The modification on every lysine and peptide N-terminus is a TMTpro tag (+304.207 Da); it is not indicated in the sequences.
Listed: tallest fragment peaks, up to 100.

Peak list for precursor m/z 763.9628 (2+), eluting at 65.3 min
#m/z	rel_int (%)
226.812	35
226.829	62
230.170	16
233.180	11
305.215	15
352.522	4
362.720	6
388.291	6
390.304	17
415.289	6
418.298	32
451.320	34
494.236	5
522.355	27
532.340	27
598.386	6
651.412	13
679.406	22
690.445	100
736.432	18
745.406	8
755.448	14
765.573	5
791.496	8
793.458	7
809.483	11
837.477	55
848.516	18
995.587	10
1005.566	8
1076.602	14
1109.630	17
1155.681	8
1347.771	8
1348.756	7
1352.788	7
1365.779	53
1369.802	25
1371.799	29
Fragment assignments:
y1 +K: 451.320
y2 +A: 522.355
y4 +PA: 690.445
y5 +T: 791.496
y6 +G: 848.516
y7 +F: 995.587
y8 +N: 1109.630
b1 +L: 418.298
b2 +N: 532.340
b3 +F: 679.406
b4 +G: 736.432
b5 +T: 837.477
b7 +PA: 1005.566
b8 +A: 1076.602
a1: 390.304
a3: 651.412
a5: 809.483
precursor-17^2+: 755.448
whole tag: 305.215
Plausible peptides:
1) LNFGTPAAK, very strong, 99%
Modified residues: only the fixed ones
Calculated monoisotopic mass: 1525.9114 Da
Explained intensity: 59%
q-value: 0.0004
Protein's organism: Bdellovibrio bacteriovorus
Observed mass: 1525.911 Da
Order taken from the database: P6-A7

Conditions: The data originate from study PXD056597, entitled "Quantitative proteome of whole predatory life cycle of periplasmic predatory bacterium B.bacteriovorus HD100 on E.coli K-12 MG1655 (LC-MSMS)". Source organism: Bdellovibrio bacteriovorus HD100. Recorded for this sample: strain: HD100 and K-12 MG1655; material: cell pellet; genotype: wild type; medium: Ca/HEPES buffer. The digest was prepared with trypsin. Analysis was carried out on Orbitrap Fusion Lumos.